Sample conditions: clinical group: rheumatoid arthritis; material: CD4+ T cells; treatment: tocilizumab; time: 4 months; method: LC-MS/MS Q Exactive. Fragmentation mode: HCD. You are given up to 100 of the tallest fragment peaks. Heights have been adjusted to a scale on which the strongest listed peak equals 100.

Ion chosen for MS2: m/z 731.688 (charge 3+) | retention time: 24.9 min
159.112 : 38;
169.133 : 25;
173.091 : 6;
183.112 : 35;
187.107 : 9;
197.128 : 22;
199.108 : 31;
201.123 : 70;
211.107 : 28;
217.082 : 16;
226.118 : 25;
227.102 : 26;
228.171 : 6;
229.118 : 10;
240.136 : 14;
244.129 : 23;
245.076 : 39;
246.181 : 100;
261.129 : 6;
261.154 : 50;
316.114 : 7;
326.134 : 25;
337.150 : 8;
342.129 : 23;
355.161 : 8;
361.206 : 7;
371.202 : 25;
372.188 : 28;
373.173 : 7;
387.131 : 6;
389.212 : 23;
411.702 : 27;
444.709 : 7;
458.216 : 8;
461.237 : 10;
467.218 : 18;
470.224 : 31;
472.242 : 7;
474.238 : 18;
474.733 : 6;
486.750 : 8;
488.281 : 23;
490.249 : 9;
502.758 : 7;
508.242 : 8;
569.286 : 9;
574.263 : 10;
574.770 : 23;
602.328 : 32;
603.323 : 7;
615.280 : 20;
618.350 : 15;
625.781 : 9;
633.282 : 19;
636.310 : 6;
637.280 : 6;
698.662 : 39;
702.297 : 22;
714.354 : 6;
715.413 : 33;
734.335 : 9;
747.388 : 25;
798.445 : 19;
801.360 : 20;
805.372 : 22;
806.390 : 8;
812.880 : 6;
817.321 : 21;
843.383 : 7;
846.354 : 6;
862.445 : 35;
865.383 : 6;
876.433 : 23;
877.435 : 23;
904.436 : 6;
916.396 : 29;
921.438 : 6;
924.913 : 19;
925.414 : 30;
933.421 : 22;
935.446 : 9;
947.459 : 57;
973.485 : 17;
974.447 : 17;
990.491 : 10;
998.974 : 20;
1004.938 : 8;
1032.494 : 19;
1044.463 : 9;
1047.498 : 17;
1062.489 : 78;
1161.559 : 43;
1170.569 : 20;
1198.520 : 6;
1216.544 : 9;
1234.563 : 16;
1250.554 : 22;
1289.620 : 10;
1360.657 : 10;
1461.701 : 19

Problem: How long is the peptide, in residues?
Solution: 19 residues.

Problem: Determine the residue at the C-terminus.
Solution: It is lysine (K).

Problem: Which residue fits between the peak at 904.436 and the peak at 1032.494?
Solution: The difference is 128.058, which corresponds to glutamine (Q), residue mass 128.059.

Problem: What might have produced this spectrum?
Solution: VPEDKYTAQVDAEEKEDVK, 99%

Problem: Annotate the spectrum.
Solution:
- 246.181: y(2)
- 1062.489: y(9)
- 947.459: y(8)
- 1161.559: y(10)
- 698.662: y(18)(3+)
- 470.224: int. PEDK
- 169.133: a(2)
- 747.388: y(6)
- 877.435: y(7) M+1
- 342.129: int. PED
- 876.433: y(7)
- 197.128: b(2)
- 615.280: b(11)-NH3(2+)
- 998.974: y(17)(2+)
- 1461.701: y(13)
- 1032.494: b(9)
- 633.282: int. PEDKY
- 474.238: y(8)(2+)
- 974.447: b(17)(2+)
- 1047.498: y(18)(2+)
- 618.350: y(5)
- 1289.620: y(11)
- 1360.657: y(12)
- 734.335: int. PEDKYT
- 569.286: b(5)
- 490.249: y(4)
- 508.242: b(9)-NH3(2+)
- 355.161: int. EDK-H2O
- 472.242: y(4)-H2O
- 361.206: y(3)
- 373.173: int. EDK
- 316.114: int. DAE
- 228.171: y(2)-H2O
- 812.880: y(14)(2+)
- 904.436: b(8)
- 636.310: y(11)-H2O(2+)
- 714.354: b(6)-H2O